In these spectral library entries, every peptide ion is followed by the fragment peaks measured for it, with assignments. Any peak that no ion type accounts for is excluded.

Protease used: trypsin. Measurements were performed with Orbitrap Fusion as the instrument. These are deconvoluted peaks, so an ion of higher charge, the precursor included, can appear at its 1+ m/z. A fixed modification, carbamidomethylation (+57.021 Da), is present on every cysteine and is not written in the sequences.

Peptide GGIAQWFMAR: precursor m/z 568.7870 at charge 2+
101.071 13 immonium Q
120.081 26 immonium F
157.134 87 int. IA-CO
159.092 15 immonium W
175.120 32 y1
185.129 54 int. IA
200.104 18 int. AQ
200.139 13 a3
228.135 56 b3
246.156 12 y2
299.173 20 b4
377.197 32 y3
524.267 53 y4
710.342 100 y5
838.402 65 y6
892.427 15 y7-NH3
909.439 58 y7
ID confidence: confident, 99%

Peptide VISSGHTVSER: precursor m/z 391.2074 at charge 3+
110.071 100 immonium H
175.119 56 y1
185.165 79 a2
364.689 13 y6²⁺
490.260 25 y4
591.310 51 y5
941.442 16 y9-H2O
959.456 30 y9
ID confidence: confident, 99%

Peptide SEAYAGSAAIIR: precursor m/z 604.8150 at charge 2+
102.055 4 immonium E
136.076 43 immonium Y
175.119 21 y1
189.087 39 a2
207.113 29 int. AY-CO
217.082 100 b2
235.108 16 int. AY
270.109 5 b3-H2O
288.119 56 b3
472.323 5 y4
543.365 5 y5
630.394 14 y6
687.412 71 y7
758.451 92 y8
921.517 34 y9
992.548 28 y10
ID confidence: confident, 99%